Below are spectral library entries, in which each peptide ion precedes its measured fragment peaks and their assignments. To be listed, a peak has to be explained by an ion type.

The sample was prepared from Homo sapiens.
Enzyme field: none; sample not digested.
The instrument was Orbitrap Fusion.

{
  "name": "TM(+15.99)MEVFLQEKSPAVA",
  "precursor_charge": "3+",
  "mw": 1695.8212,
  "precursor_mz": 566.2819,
  "msms": [[101.0705, 1.1, "imm Q"], [120.0806, 3.7, "imm F"], [169.0971, 1.1, "int(PA)"], [185.0917, 1.4, "b(2)-CH4SO"], [189.1232, 5.0, "y(2)"], [249.0903, 7.3, "b(2)"], [256.1295, 1.2, "int(SPA)"], [261.0903, 1.6, "int(ME)"], [357.2129, 1.0, "y(4)"], [360.1592, 1.8, "int(MEV)"], [380.1310, 2.7, "b(3)"], [408.1257, 1.2, "int(M(+15.99)ME)"], [509.1740, 3.9, "b(4)"], [572.3409, 1.6, "y(6)"], [608.2426, 5.0, "b(5)"], [701.3831, 4.5, "y(7)"], [746.3534, 1.6, "b(13)-NH3(2+)"], [829.4420, 3.6, "y(8)"], [850.3813, 1.0, "b(7)-H2O"], [868.3944, 7.0, "b(7)"], [996.4578, 2.7, "b(8)"], [1125.4961, 2.2, "b(9)"], [1322.6144, 3.0, "b(11)-H2O"], [1340.6184, 7.7, "b(11)"], [1437.6718, 1.9, "b(12)"], [1444.7155, 1.1, "b(13)-CH4SO"], [1480.7197, 5.1, "a(13)"], [1490.6959, 11.5, "b(13)-H2O"], [1508.7131, 100.0, "b(13)"], [1579.7864, 4.8, "a(14)"], [1589.7711, 5.4, "b(14)-H2O"], [1607.7819, 38.0, "b(14)"]]
}
Probability: 0.95

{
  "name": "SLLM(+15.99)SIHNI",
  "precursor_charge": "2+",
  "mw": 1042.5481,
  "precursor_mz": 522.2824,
  "msms": [[86.0962, 30.1, "imm L/I"], [87.0553, 1.9, "imm N"], [110.0712, 9.8, "imm H"], [132.1017, 3.2, "y(1)"], [173.1284, 36.7, "a(2)"], [201.1236, 14.6, "b(2)"], [229.1181, 1.5, "y(2)-NH3"], [246.1449, 1.6, "y(2)"], [251.1505, 1.6, "int(IH)"], [252.1094, 3.7, "int(HN)"], [261.1268, 2.5, "int(LM(+15.99))"], [314.2074, 3.9, "b(3)"], [320.1721, 1.8, "int(SIH-H2O)"], [330.1486, 1.3, "int(LM(+15.99)S-H2O)"], [338.1827, 2.6, "int(SIH)"], [348.1609, 2.4, "int(LM(+15.99)S)"], [383.2041, 12.3, "y(3)"], [452.2269, 1.3, "int(SIHN)"], [461.2426, 3.7, "b(4)"], [490.2812, 1.4, "p-CH4SO(2+)"], [496.2876, 1.5, "y(4)"], [583.3204, 11.1, "y(5)"], [666.3578, 2.3, "y(6)-CH4SO"], [712.3445, 2.9, "y(6)-H2O"], [713.3321, 2.6, "y(6)-NH3"], [730.3553, 23.3, "y(6)"], [779.4397, 4.1, "y(7)-CH4SO"], [798.4186, 1.5, "b(7)"], [826.4191, 1.1, "y(7)-NH3"], [843.4380, 46.9, "y(7)"], [1043.5547, 100.0, "p"]]
}
Probability: 0.99